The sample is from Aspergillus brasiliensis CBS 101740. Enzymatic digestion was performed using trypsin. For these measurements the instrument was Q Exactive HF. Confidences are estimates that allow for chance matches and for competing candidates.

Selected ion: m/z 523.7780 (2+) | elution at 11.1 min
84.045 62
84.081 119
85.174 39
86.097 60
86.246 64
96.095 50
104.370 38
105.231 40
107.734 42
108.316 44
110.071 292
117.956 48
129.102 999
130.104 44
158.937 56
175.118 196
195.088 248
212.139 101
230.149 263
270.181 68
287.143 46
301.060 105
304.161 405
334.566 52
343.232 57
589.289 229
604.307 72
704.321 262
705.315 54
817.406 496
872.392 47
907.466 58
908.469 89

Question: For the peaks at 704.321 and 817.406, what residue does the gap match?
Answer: Subtraction gives 113.085, which matches the residue mass of leucine or isoleucine (L/I) (113.084).

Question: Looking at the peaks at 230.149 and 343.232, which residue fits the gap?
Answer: The gap comes to 113.083. The residue that fits is leucine or isoleucine (L/I), residue mass 113.084.

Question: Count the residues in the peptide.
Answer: 9 amino acid residues.

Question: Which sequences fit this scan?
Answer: TKLDAVDER
Assignment confidence: very strong

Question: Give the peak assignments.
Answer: immonium E-H2O at 84.045; immonium K-NH3 at 84.081; immonium L/I at 86.097; y1 at 175.118; b2-H2O at 212.139; b2 at 230.149; y2 at 304.161; b3 at 343.232; y5 at 589.289; y6 at 704.321; y7 at 817.406

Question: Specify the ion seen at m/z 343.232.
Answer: Ion b3 is the peak at m/z 343.232: the first 3 residues (TKL), charge 1+.

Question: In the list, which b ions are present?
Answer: b2 and b3.

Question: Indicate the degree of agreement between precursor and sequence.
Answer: The expected m/z is 523.7775, making the error +1.0 ppm.

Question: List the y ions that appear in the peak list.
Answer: y1, y2, y5, y6 and y7.